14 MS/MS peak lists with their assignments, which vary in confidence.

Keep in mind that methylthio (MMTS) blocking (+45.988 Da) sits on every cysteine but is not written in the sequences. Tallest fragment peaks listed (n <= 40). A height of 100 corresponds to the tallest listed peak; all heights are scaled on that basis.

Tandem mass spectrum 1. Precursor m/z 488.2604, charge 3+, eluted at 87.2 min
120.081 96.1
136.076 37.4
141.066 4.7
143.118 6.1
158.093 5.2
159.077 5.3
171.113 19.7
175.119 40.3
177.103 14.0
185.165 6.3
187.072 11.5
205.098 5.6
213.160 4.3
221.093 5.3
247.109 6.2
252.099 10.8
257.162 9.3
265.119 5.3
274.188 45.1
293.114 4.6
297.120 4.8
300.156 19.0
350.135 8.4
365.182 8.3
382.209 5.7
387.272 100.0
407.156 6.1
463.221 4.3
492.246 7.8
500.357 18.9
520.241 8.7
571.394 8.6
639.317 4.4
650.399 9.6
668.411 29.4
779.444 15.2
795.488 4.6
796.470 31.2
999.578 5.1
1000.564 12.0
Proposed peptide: LGEYGFQN[-17.0265]ALIVR [75%]
Marked peaks:
175.119  y1
274.188  y2
387.272  y3
500.357  y4
571.394  y5
668.411  y6
796.470  y7
1000.564  y9
171.113  b2
300.156  b3
463.221  b4
520.241  b5
158.093  y1-NH3
257.162  y2-NH3
779.444  y7-NH3
143.118  a2
492.246  a5
159.077  int. GE-CO
177.103  int. GF-CO
185.165  int. IV-CO
187.072  int. GE
205.098  int. GF
213.160  int. IV
221.093  int. YG
265.119  int. EY-CO
293.114  int. EY
297.120  int. QN[-17.0265]A
350.135  int. GEY
407.156  int. GEYG
120.081  immonium F
136.076  immonium Y

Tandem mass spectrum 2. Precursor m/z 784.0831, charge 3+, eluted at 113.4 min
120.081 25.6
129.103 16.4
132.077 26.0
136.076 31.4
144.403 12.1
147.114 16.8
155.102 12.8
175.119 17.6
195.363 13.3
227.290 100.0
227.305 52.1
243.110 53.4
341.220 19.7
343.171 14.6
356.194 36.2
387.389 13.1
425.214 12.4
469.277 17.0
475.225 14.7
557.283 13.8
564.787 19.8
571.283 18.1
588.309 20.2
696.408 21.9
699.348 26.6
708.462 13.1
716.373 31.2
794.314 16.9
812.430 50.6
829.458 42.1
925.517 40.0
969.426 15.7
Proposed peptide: not identified

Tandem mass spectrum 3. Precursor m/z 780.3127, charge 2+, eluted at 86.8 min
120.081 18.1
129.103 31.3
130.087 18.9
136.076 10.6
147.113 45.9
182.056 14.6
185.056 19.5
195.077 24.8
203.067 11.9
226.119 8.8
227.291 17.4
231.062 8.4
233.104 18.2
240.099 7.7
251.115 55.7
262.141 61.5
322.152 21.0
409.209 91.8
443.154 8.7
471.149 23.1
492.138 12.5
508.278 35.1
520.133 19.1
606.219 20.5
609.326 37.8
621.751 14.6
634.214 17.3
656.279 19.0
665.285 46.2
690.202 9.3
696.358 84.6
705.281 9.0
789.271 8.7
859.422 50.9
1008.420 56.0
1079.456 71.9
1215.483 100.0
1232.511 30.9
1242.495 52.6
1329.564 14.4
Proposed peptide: DDPH[+15.9949]ACYSTVFDK [75%]
Marked peaks:
147.113  y1
262.141  y2
409.209  y3
508.278  y4
609.326  y5
696.358  y6
859.422  y7
1008.420  y8
1079.456  y9
1232.511  y10
1329.564  y11
665.285  y11²⁺
231.062  b2
129.103  y1-H2O
130.087  y1-NH3
1215.483  y10-NH3
656.279  y11-H2O²⁺
203.067  a2
251.115  int. PH[+15.9949]
322.152  int. PH[+15.9949]A
471.149  int. PH[+15.9949]AC
634.214  int. PH[+15.9949]ACY
120.081  immonium F
136.076  immonium Y

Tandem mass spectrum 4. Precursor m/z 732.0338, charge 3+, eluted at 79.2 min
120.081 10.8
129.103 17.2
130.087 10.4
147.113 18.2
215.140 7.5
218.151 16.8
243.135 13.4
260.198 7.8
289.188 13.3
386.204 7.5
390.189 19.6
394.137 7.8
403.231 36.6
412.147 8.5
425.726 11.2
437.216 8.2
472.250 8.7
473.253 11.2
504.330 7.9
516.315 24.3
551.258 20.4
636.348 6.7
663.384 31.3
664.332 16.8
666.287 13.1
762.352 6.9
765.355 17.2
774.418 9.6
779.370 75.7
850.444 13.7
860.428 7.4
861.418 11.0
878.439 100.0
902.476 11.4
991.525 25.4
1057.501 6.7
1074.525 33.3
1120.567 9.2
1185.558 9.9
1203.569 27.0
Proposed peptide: LGEHNIDVLEGN[-17.0265]EQFINAAK [60%]; LGEHNIDVLEGNEQ[-17.0265]FINAAK [15%]
The fragments leave the site open.
Marked peaks (best match):
147.113  y1
218.151  y2
289.188  y3
403.231  y4
516.315  y5
663.384  y6
1074.525  y10
1203.569  y11
437.216  b4
551.258  b5
779.370  b7
390.189  b7²⁺
878.439  b8
991.525  b9
1120.567  b10
129.103  y1-H2O
130.087  y1-NH3
386.204  y4-NH3
774.418  y7-NH3
902.476  y8-H2O
1057.501  y10-NH3
1185.558  y11-H2O
860.428  b8-H2O
861.418  b8-NH3
850.444  a8
215.140  int. LE-CO
243.135  int. LE
412.147  int. GN[-17.0265]EQ
120.081  immonium F

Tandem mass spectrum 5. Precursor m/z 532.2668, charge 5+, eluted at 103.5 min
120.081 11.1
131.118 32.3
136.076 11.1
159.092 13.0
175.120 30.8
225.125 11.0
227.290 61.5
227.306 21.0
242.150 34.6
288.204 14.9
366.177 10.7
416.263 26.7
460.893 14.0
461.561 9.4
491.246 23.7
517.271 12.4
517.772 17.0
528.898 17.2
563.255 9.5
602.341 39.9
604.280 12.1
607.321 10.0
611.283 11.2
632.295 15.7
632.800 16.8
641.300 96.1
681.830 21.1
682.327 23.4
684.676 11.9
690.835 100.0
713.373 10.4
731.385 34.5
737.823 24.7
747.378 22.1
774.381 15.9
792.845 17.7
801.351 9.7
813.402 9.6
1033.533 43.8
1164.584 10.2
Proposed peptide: LQVEHPVTEMIVGQDLVEWQIR and a calcium ion in place of two protons (+37.947 Da), position not fixed by the fragments [90%]
Marked peaks:
175.120  y1
288.204  y2
416.263  y3
602.341  y4
731.385  y5
641.300  y10²⁺
690.835  y11²⁺
747.378  y12²⁺
242.150  b2
607.321  b5
1033.533  b9
517.271  b9²⁺
1164.584  b10
713.373  y5-H2O
604.280  y9-NH3²⁺
632.295  y10-H2O²⁺
681.830  y11-H2O²⁺
682.327  y11-NH3²⁺
225.125  b2-NH3
366.177  int. VEH
159.092  immonium W
632.800  y10-H2O²⁺ 13C

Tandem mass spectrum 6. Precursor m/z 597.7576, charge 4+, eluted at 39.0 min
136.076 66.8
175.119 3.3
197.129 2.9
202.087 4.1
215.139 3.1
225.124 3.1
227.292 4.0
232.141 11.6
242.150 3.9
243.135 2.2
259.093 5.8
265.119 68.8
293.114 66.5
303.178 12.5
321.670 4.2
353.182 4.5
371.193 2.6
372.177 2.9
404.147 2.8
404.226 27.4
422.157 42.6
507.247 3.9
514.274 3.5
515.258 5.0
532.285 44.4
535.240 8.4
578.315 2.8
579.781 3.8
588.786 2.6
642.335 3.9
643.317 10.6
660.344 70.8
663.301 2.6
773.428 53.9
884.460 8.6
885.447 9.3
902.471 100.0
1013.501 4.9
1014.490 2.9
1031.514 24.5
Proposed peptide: APNTPASGANGDGSMSQTQSGSTVK plus a calcium ion in place of two protons (+37.947 Da), site not determined [30%]
Marked peaks:
578.315  y6

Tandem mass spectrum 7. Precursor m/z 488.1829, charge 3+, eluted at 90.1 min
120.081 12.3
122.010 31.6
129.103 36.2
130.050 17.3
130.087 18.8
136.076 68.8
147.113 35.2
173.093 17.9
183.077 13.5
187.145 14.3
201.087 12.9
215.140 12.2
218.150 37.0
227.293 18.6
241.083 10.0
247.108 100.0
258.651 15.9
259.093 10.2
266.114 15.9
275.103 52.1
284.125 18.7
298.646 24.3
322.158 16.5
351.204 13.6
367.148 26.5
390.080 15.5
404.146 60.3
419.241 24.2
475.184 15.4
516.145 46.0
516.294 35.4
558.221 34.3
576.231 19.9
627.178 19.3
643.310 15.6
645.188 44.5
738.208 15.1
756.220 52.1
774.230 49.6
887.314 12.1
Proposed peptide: EYEAT[-18.0106]LEECCAK [80%]; EYE[-18.0106]ATLEECCAK [5%]
The fragments leave the site open.
Source protein: Albumin (ALB, P02769)
Position in protein: 375-386
Species: Bos taurus
Marked peaks (best match):
147.113  y1
218.150  y2
367.148  y3
516.145  y4
645.188  y5
774.230  y6
887.314  y7
576.231  b5
129.103  y1-H2O
130.087  y1-NH3
627.178  y5-H2O
756.220  y6-H2O
275.103  b2-H2O
404.146  b3-H2O
475.184  b4-H2O
558.221  b5-H2O
173.093  int. EA-CO
183.077  int. EA-H2O
201.087  int. EA
241.083  int. EE-H2O
259.093  int. EE
266.114  int. EAT[-18.0106]-H2O
284.125  int. EAT[-18.0106]
136.076  immonium Y

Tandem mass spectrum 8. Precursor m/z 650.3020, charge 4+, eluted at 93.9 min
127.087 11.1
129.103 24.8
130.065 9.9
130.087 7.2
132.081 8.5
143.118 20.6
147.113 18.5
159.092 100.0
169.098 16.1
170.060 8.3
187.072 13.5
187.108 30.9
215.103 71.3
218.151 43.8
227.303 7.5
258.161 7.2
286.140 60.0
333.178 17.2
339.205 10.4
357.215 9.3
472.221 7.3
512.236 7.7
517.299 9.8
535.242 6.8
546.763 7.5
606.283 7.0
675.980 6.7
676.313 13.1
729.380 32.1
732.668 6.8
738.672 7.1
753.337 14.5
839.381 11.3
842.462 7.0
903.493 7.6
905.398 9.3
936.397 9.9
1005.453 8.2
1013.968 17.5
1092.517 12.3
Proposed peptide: VDAVWPGWGHASENPELPDALDAK with an aluminium ion in place of three protons (+23.958 Da) (unlocalised) [40%]
Marked peaks:
147.113  y1
218.151  y2
333.178  y3
517.299  y5
729.380  y7
842.462  y8
1092.517  y10
546.763  y10²⁺
738.672  y20³⁺
215.103  b2
286.140  b3
129.103  y1-H2O
130.087  y1-NH3
1005.453  y19-H2O²⁺
187.108  a2
187.072  int. DA
472.221  int. DAVW
512.236  int. PDALD
535.242  int. PGWGH
606.283  int. PGWGHA
159.092  immonium W

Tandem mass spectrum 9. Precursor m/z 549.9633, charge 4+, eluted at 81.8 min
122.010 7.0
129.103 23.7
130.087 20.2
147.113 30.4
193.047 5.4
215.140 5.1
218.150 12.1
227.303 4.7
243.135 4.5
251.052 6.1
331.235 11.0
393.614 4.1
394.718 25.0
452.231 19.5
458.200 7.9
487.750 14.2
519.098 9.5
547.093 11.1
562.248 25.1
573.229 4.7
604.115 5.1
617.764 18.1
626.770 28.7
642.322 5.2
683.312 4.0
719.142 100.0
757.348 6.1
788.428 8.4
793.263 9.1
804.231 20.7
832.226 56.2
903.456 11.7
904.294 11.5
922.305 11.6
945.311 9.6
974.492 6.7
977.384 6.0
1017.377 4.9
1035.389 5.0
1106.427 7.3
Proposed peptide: [-18.0106]-ECCHGDLLECADDRADLAK [75%]
Marked peaks:
147.113  y1
218.150  y2
331.235  y3
788.428  y7
394.718  y7²⁺
903.456  y8
452.231  y8²⁺
974.492  y9
487.750  y9²⁺
562.248  y10²⁺
626.770  y11²⁺
683.312  y12²⁺
547.093  b4
604.115  b5
719.142  b6
832.226  b7
945.311  b8
129.103  y1-H2O
130.087  y1-NH3
617.764  y11-H2O²⁺
519.098  a4
804.231  a7
215.140  int. LE-CO
243.135  int. LE
458.200  int. ADDR

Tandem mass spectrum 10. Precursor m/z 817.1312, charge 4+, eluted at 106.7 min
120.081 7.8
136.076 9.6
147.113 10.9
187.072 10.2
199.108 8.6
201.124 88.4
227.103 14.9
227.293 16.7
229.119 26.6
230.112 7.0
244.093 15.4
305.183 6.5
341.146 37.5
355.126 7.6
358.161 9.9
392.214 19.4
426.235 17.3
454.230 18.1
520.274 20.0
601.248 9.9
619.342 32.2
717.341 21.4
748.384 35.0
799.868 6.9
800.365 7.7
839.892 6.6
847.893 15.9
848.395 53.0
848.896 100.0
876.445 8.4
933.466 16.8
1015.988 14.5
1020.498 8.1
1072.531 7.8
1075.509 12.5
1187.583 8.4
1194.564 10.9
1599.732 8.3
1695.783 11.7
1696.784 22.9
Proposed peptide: DIEN[+0.9840]QYETQITQIEHEVSSSGQEVQSSAK [55%]; DIENQ[+0.9840]YETQITQIEHEVSSSGQEVQSSAK [35%]
The fragments leave the site open.
Source protein: Keratin, type I cytoskeletal 9 (KRT9, P35527)
Position in protein: 340-368
Species: Homo sapiens
Marked peaks (best match):
147.113  y1
305.183  y3
392.214  y4
520.274  y5
619.342  y6
748.384  y7
876.445  y8
933.466  y9
1020.498  y10
1194.564  y12
1015.988  y19²⁺
1072.531  y20²⁺
229.119  b2
358.161  b3
601.248  b5
201.124  a2
230.112  int. TQ
244.093  int. N[+0.9840]Q
136.076  immonium Y

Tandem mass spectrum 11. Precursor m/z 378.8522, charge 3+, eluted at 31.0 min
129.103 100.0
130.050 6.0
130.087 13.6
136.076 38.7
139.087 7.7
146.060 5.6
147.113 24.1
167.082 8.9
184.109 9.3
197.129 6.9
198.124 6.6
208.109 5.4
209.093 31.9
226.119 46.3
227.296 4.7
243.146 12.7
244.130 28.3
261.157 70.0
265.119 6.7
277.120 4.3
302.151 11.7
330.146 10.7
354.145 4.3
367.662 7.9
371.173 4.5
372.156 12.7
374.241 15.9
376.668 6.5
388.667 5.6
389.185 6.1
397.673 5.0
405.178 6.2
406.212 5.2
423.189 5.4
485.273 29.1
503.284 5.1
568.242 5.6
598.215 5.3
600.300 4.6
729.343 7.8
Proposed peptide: NKYED[-18.0106]EINK [60%]; NKYE[-18.0106]DEINK [20%]; NKYEDE[-18.0106]INK [10%]
The fragments leave the site open.
Marked peaks (best match):
147.113  y1
261.157  y2
374.241  y3
503.284  y4
600.300  y5
729.343  y6
243.146  b2
406.212  b3
129.103  y1-H2O
130.087  y1-NH3
244.130  y2-NH3
485.273  y4-H2O
226.119  b2-NH3
389.185  b3-NH3
372.156  b6-H2O²⁺
136.076  immonium Y

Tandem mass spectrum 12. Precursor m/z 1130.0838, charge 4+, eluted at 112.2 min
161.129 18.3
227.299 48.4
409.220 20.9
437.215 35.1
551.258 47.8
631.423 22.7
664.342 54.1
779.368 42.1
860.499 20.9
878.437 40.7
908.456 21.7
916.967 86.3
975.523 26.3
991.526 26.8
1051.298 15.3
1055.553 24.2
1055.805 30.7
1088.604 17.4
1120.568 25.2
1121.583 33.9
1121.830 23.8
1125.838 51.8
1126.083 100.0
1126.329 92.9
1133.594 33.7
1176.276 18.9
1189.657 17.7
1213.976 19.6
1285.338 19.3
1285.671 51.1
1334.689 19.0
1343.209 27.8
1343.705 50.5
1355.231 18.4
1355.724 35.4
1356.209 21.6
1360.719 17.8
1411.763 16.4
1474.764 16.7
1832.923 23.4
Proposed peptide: no reliable match

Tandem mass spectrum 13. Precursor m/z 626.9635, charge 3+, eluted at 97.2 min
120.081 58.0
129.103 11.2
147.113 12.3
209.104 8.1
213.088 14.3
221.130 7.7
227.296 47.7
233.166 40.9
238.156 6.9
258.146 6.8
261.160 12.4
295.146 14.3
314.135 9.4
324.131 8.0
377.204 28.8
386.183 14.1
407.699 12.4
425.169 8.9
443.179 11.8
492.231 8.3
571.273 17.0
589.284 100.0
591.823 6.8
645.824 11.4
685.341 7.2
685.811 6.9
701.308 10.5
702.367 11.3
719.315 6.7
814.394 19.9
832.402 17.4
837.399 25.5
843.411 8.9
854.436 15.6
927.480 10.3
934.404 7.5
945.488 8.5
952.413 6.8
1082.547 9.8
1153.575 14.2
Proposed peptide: LFTFHAD[-18.0106]ICTLPDTEK [55%]; LFTFHADICT[-18.0106]LPDTEK [20%]; LFT[-18.0106]FHADICTLPDTEK [5%]
The fragments leave the site open.
Source protein: Albumin (ALB, P02769)
Position in protein: 529-544
Species: Bos taurus
Marked peaks (best match):
147.113  y1
377.204  y3
492.231  y4
589.284  y5
295.146  y5²⁺
702.367  y6
952.413  y8
685.811  y12²⁺
261.160  b2
814.394  b7
407.699  b7²⁺
927.480  b8
129.103  y1-H2O
258.146  y2-H2O
571.273  y5-H2O
685.341  y6-NH3
934.404  y8-H2O
233.166  a2
209.104  int. HA
213.088  int. PD
314.135  int. PDT
386.183  int. TFH
443.179  int. PDTE
120.081  immonium F

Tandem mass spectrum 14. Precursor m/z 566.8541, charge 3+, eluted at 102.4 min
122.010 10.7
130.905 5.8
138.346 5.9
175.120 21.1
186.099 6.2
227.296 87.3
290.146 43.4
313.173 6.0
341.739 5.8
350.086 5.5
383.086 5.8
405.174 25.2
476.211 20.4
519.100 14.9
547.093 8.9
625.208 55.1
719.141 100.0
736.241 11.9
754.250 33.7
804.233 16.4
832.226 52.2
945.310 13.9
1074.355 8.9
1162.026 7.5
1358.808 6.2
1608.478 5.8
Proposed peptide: [-18.0106]-ECCHGDLLECADDR [70%]
Marked peaks:
175.120  y1
290.146  y2
405.174  y3
476.211  y4
625.208  y5
754.250  y6
547.093  b4
719.141  b6
832.226  b7
945.310  b8
1074.355  b9
736.241  y6-H2O
519.100  a4
804.233  a7
350.086  int. ECA

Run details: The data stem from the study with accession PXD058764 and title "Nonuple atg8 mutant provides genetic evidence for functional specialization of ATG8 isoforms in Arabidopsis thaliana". The sample was taken from Arabidopsis thaliana. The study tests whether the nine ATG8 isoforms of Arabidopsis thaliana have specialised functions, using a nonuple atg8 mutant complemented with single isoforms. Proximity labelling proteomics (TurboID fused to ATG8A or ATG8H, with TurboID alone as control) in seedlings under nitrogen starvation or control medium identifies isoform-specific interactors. The sample: strain: Col-0; material: seedlings, 7-day-old; extract: streptavidin pull-down of biotinylated proteins, on-bead trypsin digest. Digestion was done with trypsin. For these measurements the instrument was Orbitrap Exploris 480 and fragmentation was done by HCD.